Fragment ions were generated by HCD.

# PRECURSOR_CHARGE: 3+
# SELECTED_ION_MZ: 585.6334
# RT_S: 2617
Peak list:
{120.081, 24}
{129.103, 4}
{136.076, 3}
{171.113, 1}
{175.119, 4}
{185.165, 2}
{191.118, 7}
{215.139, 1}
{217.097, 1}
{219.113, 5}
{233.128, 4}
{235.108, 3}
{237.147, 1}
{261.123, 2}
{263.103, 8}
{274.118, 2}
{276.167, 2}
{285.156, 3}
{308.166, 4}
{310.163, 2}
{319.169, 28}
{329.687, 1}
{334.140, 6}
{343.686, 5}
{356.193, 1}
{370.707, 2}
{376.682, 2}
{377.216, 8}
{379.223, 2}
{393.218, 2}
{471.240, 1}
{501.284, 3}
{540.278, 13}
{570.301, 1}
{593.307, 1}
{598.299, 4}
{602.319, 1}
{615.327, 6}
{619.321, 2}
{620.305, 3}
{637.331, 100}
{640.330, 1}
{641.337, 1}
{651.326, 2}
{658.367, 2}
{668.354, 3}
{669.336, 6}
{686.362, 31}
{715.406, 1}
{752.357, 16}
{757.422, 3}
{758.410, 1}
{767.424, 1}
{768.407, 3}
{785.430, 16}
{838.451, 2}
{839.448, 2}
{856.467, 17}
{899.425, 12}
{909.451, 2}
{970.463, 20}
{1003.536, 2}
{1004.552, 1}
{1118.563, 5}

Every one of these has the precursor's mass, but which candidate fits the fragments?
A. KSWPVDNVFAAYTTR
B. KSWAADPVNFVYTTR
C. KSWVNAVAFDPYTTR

C, KSWVNAVAFDPYTTR. In terms of matched b and y ions, the counts are 4 for A, 4 for B and 20 for C.

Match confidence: 99%
Identified fragments:
120.081 imm F
136.076 imm Y
171.113 AV internal
175.119 y1+
191.118 AF-CO internal
219.113 AF internal
233.128 PY-CO internal
235.108 FD-CO internal
261.123 PY internal
263.103 FD internal
274.118 SW internal
276.167 y2+
285.156 VNA internal
308.166 b5++
310.163 y5-H2O++
319.169 y5++
334.140 AFD internal
343.686 b6++
356.193 NAVA internal
376.682 y6++
377.216 y3+
393.218 b7++
501.284 b4+
540.278 y4+
598.299 b5-NH3+
615.327 b5+
619.321 y5-H2O+
620.305 y5-NH3+
637.331 y5+
658.367 a6+
668.354 b6-H2O+
669.336 b6-NH3+
686.362 b6+
752.357 y6+
767.424 b7-H2O+
768.407 b7-NH3+
785.430 b7+
838.451 b8-H2O+
839.448 b8-NH3+
856.467 b8+
899.425 y7+
970.463 y8+
1003.536 b9+
1118.563 b10+